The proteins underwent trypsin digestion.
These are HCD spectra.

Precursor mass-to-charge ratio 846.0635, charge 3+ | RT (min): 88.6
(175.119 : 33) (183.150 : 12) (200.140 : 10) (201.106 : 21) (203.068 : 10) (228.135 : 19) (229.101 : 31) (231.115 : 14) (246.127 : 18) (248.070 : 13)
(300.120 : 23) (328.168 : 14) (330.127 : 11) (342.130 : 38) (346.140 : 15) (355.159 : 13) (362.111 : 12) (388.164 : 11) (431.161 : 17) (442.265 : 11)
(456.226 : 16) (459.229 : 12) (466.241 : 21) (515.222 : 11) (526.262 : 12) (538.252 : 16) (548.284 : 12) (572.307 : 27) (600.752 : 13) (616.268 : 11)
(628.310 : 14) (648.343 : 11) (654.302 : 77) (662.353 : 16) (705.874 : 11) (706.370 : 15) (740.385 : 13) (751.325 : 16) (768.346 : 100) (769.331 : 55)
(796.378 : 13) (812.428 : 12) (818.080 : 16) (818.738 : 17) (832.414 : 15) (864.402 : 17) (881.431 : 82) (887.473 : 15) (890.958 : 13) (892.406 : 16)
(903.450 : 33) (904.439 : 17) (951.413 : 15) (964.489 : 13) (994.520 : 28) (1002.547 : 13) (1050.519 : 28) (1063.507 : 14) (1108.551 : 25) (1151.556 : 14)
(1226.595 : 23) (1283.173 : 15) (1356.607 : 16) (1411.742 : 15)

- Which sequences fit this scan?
    YPEDLTLAFMSC[Carbamidomethyl]NLINGMYQR	0.99

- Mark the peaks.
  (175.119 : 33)[y(1)] (183.150 : 12)[?] (200.140 : 10)[?] (201.106 : 21)[?] (203.068 : 10)[?] (228.135 : 19)[?] (229.101 : 31)[?] (231.115 : 14)[?] (246.127 : 18)[?] (248.070 : 13)[?]
(300.120 : 23)[?] (328.168 : 14)[?] (330.127 : 11)[?] (342.130 : 38)[PED internal] (346.140 : 15)[?] (355.159 : 13)[?] (362.111 : 12)[SC[Carbamidomethyl]N internal] (388.164 : 11)[C[Carbamidomethyl]NL internal] (431.161 : 17)[?] (442.265 : 11)[?]
(456.226 : 16)[?] (459.229 : 12)[?] (466.241 : 21)[y(3)] (515.222 : 11)[?] (526.262 : 12)[?] (538.252 : 16)[?] (548.284 : 12)[?] (572.307 : 27)[?] (600.752 : 13)[?] (616.268 : 11)[?]
(628.310 : 14)[?] (648.343 : 11)[?] (654.302 : 77)[y(5)] (662.353 : 16)[?] (705.874 : 11)[?] (706.370 : 15)[?] (740.385 : 13)[?] (751.325 : 16)[y(6)-NH3] (768.346 : 100)[y(6)] (769.331 : 55)[?]
(796.378 : 13)[?] (812.428 : 12)[?] (818.080 : 16)[?] (818.738 : 17)[?] (832.414 : 15)[b(7)] (864.402 : 17)[y(7)-NH3] (881.431 : 82)[y(7)] (887.473 : 15)[?] (890.958 : 13)[?] (892.406 : 16)[?]
(903.450 : 33)[b(8)] (904.439 : 17)[?] (951.413 : 15)[?] (964.489 : 13)[?] (994.520 : 28)[y(8)] (1002.547 : 13)[?] (1050.519 : 28)[b(9)] (1063.507 : 14)[?] (1108.551 : 25)[y(9)] (1151.556 : 14)[?]
(1226.595 : 23)[?] (1283.173 : 15)[?] (1356.607 : 16)[?] (1411.742 : 15)[?]

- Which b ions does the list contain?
  b7, b8 and b9.

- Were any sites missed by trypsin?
  Zero missed sites.

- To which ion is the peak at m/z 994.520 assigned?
  The peak at m/z 994.520 belongs to y(8), i.e. the last 8 residues (LINGMYQR), charge 1+.

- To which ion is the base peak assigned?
  m/z 768.346 is y(6): the last 6 residues (NGMYQR), charge 1+.